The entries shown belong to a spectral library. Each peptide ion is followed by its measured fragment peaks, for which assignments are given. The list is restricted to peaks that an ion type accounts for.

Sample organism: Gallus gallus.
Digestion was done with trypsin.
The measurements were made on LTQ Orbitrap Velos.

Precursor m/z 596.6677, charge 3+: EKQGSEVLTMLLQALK
* 101.0714/25 = immonium Q
* 102.0557/42 = a1
* 104.0534/29 = immonium M
* 129.1024/72 = y1-H2O
* 130.0865/19 = y1-NH3
* 147.1129/46 = y1
* 185.1276/17 = AL internal
* 187.1449/14 = LT-CO internal
* 199.1811/18 = LL-CO internal
* 205.1002/23 = TM-CO internal
* 215.1391/23 = LT internal
* 227.1757/14 = LL internal
* 233.0957/19 = TM internal
* 240.1342/20 = b2-H2O
* 242.1493/16 = LQ internal
* 258.1441/27 = b2
* 260.1977/18 = y2
* 313.1879/19 = LQA internal
* 331.2338/21 = y3
* 459.2887/21 = y4
* 572.3771/76 = y5
* 641.2913/17 = b6-H2O
* 685.4606/98 = y6
* 740.3574/32 = b7-H2O
* 758.3628/46 = b7
* 816.5006/52 = y7
* 917.5494/100 = y8
Match confidence: very strong

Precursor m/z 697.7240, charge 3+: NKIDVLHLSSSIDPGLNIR
* 110.0718/22 = immonium H
* 175.1193/7 = y1
* 226.1187/15 = b2-NH3
* 243.1461/11 = b2
* 356.2285/9 = b3
* 669.4053/100 = y6
* 683.4111/9 = b6
* 784.4322/15 = y7
* 820.4681/22 = b7
* 933.5561/6 = b8
* 1071.5809/12 = y10
* 1158.6106/28 = y11
* 1271.6971/9 = y12
* 1394.7604/14 = a13
* 1408.7490/8 = y13
* 1422.7617/14 = b13
* 1849.0171/24 = y17
* 2091.1599/13 = precursor
Match confidence: very strong